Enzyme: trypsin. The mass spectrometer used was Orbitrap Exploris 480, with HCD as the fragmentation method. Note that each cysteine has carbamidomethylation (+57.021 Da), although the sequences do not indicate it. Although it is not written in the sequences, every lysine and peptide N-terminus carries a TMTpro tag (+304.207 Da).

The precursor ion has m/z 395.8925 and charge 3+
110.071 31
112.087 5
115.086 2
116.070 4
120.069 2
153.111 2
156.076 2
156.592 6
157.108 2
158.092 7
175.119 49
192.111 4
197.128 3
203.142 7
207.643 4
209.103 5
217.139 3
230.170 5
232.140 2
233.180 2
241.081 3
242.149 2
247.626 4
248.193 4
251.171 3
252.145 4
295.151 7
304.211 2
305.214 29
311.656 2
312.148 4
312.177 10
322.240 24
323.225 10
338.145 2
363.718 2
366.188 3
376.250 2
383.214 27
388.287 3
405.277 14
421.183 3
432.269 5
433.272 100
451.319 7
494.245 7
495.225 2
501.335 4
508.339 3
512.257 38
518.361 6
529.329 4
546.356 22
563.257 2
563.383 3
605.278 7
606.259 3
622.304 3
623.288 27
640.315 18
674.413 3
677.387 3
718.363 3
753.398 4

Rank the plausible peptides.
QLQEAHR
Confidence: very high

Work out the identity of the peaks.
{"110.071": "imm H", "112.087": "imm R-NH3", "156.592": "y(2)++", "157.108": "y(1)-H2O+", "158.092": "y(1)-NH3+", "175.119": "y(1)+", "192.111": "y(3)++", "209.103": "internal AH", "242.149": "internal LQ", "247.626": "y(4)-H2O++", "295.151": "y(2)-NH3+", "305.214": "cleaved tag", "311.656": "y(5)-H2O++", "312.148": "y(5)-NH3++", "312.177": "y(2)+", "338.145": "internal EAH", "366.188": "y(3)-NH3+", "383.214": "y(3)+", "405.277": "a(1)+", "433.272": "b(1)+", "494.245": "y(4)-H2O+", "495.225": "y(4)-NH3+", "512.257": "y(4)+", "518.361": "a(2)+", "529.329": "b(2)-NH3+", "546.356": "b(2)+", "622.304": "y(5)-H2O+", "623.288": "y(5)-NH3+", "640.315": "y(5)+", "674.413": "b(3)+", "753.398": "y(6)+"}